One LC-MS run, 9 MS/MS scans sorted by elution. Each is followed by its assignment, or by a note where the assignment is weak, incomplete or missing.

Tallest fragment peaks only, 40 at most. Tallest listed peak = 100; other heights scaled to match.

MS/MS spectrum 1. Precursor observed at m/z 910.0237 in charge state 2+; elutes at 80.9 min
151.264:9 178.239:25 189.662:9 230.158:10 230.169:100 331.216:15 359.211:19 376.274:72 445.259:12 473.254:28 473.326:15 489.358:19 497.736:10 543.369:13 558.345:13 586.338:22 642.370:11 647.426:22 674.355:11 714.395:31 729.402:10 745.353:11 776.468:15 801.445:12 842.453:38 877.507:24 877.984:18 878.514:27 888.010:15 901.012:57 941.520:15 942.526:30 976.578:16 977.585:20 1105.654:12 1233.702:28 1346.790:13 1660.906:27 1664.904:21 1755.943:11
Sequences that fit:
- [TMT6plex]-ENLGAQVTEGTLK[TMT6plex] with an M+1 precursor (0.99)
Mods: a TMT 6/10/11-plex tag on the N-terminus and a TMT 6/10/11-plex tag on K13
Molecular formula: C73[13C]8H138N18[15N]2O26
Neutral mass: 1818.033 Da (M+1 peak)
Order not shown by the fragments: G4-A5, G10-T11
Labelled peaks:
intact tag 230.169
y1 376.274
parent-NH3^2 901.012
b6 842.453
b5 714.395
b7 isotope 942.526
b2 473.254
y6 isotope 878.514
y6 877.507
y4 647.426
b3 586.338
y7 isotope 977.585
y2 489.358
b1 359.211
y7 976.578
a1 331.216
b7 941.520
y5 776.468
a3 558.345
a2 445.259

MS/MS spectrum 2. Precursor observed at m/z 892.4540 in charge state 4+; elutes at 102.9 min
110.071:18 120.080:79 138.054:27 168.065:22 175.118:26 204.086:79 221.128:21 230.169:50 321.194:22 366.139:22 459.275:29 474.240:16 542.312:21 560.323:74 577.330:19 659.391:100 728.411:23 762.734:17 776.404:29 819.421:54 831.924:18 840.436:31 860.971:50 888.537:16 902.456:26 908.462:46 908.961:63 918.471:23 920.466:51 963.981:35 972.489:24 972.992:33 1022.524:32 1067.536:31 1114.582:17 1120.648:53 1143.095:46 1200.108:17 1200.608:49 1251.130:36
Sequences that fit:
- [TMT6plex]-TQTVC[Carbamidomethyl]TFTN[Deamidated]GALVQHQEWDGK[TMT6plex]ESTITR (0.70)
- [TMT6plex]-TQTVC[Carbamidomethyl]TFTNGALVQ[Deamidated]HQEWDGK[TMT6plex]ESTITR (0.10)
- [TMT6plex]-TQTVC[Carbamidomethyl]TFTNGALVQHQ[Deamidated]EWDGK[TMT6plex]ESTITR (0.10)
- anything else (0.10)
These differ only in where the modification sits.
Neutral mass: 3565.787 Da
Labelled peaks for the first candidate:
b4 659.391
F immonium 120.080
b3 560.323
y13^2 isotope 908.961
b5 819.421
y8 1120.648
b6 920.466
intact tag 230.169
y13^2 908.462
y14-NH3^2 963.981
y14^2 isotope 972.992
b7 1067.536
b2 459.275
b6-H2O 902.456
y1 175.118
y14^2 972.489
b3-H2O 542.312
y5 577.330
H immonium 110.071
y19^2 1200.108

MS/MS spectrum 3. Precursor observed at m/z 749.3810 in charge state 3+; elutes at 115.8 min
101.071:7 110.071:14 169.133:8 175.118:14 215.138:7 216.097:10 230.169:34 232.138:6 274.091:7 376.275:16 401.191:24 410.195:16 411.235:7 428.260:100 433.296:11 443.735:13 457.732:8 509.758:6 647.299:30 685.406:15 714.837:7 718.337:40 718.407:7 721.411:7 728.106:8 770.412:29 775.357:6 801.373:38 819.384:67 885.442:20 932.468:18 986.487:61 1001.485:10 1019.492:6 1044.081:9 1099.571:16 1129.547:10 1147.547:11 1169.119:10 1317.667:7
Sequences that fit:
- [TMT6plex]-AC[Carbamidomethyl]ADATLSQITN[Deamidated]NIDPVGR (0.98)
Mods: a TMT 6/10/11-plex tag on the N-terminus, carbamidomethylation on C2 and deamidation on N12
Molecular formula: C90[13C]4H157N26[15N]O34S
Neutral mass: 2245.121 Da
Order not shown by the fragments: A1-D4, N13-D15, P16-V17
Labelled peaks:
y4 428.260
b6 819.384
y9 986.487
b5 718.337
b6-H2O 801.373
intact tag 230.169
b4 647.299
y7 770.412
y8 885.442
b7 932.468
y10 1099.571
y1 175.118
b9 1147.547
b8-H2O 1001.485
b9-H2O 1129.547
SQ internal 216.097
Q immonium 101.071
y4-NH3 411.235
TL internal 215.138
b8 1019.492
y2 232.138

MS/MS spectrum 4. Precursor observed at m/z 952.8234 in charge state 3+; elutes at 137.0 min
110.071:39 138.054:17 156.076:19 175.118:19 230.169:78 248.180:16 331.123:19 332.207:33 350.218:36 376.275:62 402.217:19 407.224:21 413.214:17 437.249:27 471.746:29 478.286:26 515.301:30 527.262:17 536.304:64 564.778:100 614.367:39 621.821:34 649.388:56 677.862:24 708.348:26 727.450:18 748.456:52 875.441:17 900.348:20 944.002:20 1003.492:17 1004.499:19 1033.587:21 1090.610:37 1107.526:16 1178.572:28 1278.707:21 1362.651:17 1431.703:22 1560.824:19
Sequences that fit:
- HVIPM[Oxidation]NPNTNDLFSAVGDGIVLC[Carbamidomethyl]K[TMT6plex] (0.85)
- anything else (0.15)
Mods: oxidation on M5, carbamidomethylation on C23 and a TMT 6/10/11-plex tag on K24
Molecular formula: C122[13C]4H203N32[15N]O38S2
Neutral mass: 2855.448 Da
Order not shown by the fragments: H1-I3, P4-N6, P7-L12, F13-V16, D18-I20
Labelled peaks:
intact tag 230.169
y2 536.304
y1 376.275
y3 649.388
y4 748.456
H immonium 110.071
y8 1090.610
b3 350.218
b3-H2O 332.207
b6 708.348
y7 1033.587
TND internal 331.123
b12 1362.651

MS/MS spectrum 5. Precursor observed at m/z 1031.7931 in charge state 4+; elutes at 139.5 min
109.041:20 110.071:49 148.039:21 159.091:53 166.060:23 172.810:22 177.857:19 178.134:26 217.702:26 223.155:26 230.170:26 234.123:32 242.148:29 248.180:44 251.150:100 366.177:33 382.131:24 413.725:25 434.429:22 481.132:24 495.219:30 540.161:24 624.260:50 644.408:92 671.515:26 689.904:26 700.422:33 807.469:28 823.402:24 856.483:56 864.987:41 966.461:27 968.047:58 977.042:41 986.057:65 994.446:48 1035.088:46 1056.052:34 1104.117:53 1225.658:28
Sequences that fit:
- LHDEEIQELQAQIQDQHVQIDVDVSK[TMT6plex]PDLTAALR (0.90)
Mods: a TMT 6/10/11-plex tag on K26
Molecular formula: C175[13C]4H292N49[15N]O61
Neutral mass: 4123.143 Da
Order not shown by the fragments: L1-H2, I6-E8, L9-H17, V18-I20, V22-D23, V24-K26, P27-D28, L29-R34
Labelled peaks:
b2 251.150
y6 644.408
y8 856.483
b5 624.260
H immonium 110.071
b8 994.446
y17^2 1035.088
y16-NH3^2 977.042
y14^2 864.987
b3 366.177
y11^2 700.422
b4 495.219
IQ internal 242.148
y13^2 807.469
a2 223.155
intact tag 230.170

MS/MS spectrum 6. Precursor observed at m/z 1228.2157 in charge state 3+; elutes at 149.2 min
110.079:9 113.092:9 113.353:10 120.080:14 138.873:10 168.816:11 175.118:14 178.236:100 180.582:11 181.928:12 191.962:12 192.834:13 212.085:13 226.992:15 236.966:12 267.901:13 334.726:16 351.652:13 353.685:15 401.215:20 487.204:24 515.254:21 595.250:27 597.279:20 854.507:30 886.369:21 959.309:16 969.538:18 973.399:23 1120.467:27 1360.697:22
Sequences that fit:
- [TMT6plex]-HDDSSDSFC[Carbamidomethyl]EADDIQSPDAEYVDLLLNPER with an M+1 precursor (0.90)
Mods: a TMT 6/10/11-plex tag on the N-terminus and carbamidomethylation on C9
Molecular formula: C152[13C]4H234N39[15N]O61S
Neutral mass: 3681.625 Da (M+1 peak)
Order not shown by the fragments: H1-D3, S4-D6, C9-A19, E20-V22, P28-E29
Labelled peaks:
y7 854.507
b8 1120.467
b7^2 487.204
b7 973.399
y11 1360.697
b6 886.369
y4 515.254
b3 597.279
y3 401.215
y8 969.538
y1 175.118
F immonium 120.080

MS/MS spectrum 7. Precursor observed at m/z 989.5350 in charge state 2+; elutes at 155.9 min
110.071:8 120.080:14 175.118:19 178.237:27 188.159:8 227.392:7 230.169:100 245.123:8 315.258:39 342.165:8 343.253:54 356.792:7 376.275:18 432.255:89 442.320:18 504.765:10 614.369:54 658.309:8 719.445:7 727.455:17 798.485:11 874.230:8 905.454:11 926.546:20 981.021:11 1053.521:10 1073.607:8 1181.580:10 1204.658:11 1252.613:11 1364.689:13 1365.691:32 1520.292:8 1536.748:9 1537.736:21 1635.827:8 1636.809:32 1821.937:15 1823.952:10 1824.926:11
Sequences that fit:
- [TMT6plex]-IVGDLAQFMVQN[Deamidated]GLSR (0.99)
Mods: a TMT 6/10/11-plex tag on the N-terminus and deamidation on N12
Molecular formula: C84[13C]4H145N22[15N]O26S
Neutral mass: 1977.055 Da
Order not shown by the fragments: G3-D4, V10-N12, G13-S15
Labelled peaks:
intact tag 230.169
y4 432.255
b1 343.253
b4 614.369
a1 315.258
b7 926.546
y1 175.118
b2 442.320
b5 727.455
F immonium 120.080
y12 1364.689
b9 1204.658
y8 905.454
parent-NH3^2 981.021
b6 798.485
y14 1536.748
b8 1073.607
y6-NH3 658.309
y2-NH3 245.123
y15 1635.827

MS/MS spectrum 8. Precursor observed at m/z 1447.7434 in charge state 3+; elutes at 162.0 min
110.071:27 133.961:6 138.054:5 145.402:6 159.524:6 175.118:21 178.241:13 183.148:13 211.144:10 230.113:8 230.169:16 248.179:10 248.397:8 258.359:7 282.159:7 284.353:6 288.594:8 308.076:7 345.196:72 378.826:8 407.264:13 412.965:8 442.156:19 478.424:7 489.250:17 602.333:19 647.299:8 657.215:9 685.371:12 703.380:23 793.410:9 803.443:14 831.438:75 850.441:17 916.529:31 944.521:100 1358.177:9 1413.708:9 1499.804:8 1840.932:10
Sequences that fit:
- [TMT6plex]-N[Deamidated]GSITQIPILTMPNDDITHPIPDLTGYITEGQIYVDR (0.90)
Mods: a TMT 6/10/11-plex tag on the N-terminus and deamidation on N1
Molecular formula: C190[13C]4H307N46[15N]O63S
Neutral mass: 4340.208 Da
Order not shown by the fragments: G2-S3, P8-T25, G26-E30, Q32-D36
Labelled peaks:
b7 944.521
b6 831.438
b1 345.196
a7 916.529
H immonium 110.071
b5 703.380
y1 175.118
PNDD internal 442.156
b4 602.333
b3 489.250
y7 850.441
intact tag 230.169
a6 803.443
IP-CO internal 183.148
b5-H2O 685.371
IP internal 211.144
y12 1413.708
y6 793.410
PDLTGY internal 647.299
TQ internal 230.113

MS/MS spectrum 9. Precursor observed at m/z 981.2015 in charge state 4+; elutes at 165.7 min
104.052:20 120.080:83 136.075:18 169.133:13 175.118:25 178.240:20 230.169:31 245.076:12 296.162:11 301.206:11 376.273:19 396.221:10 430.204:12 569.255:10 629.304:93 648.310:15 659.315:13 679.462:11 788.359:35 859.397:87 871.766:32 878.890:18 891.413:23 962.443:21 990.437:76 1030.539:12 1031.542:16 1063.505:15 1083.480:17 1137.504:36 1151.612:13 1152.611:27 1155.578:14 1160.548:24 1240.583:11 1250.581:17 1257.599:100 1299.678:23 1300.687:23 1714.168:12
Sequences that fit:
- [TMT6plex]-AAGDDEAMFIDENFC[Carbamidomethyl]TALEYGLPPTAGWGMGIDR with an M+2 precursor (0.90)
Mods: a TMT 6/10/11-plex tag on the N-terminus and carbamidomethylation on C15
Molecular formula: C169[13C]4H256N41[15N]O56S3
Neutral mass: 3920.777 Da (M+2 peak)
Order not shown by the fragments: A2-D5, D11-L22, G27-W28, G29-D33
Labelled peaks:
y12 1257.599
y12^2 629.304
b7 859.397
F immonium 120.080
b8 990.437
b9 1137.504
b6 788.359
intact tag 230.169
y1 175.118
y11 1160.548
y8 891.413
y9 962.443
M immonium 104.052
Y immonium 136.075
b10 1250.581
y6 648.310
y10 1063.505
b5 659.315
DE internal 245.076
y12-NH3 1240.583
b1 301.206

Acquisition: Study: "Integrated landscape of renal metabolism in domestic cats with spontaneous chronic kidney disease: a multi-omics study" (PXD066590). The biological source of the sample is Felis catus. Experimental condition: material: kidney cortex. Digest: trypsin. Acquisition instrument: Orbitrap Fusion Lumos.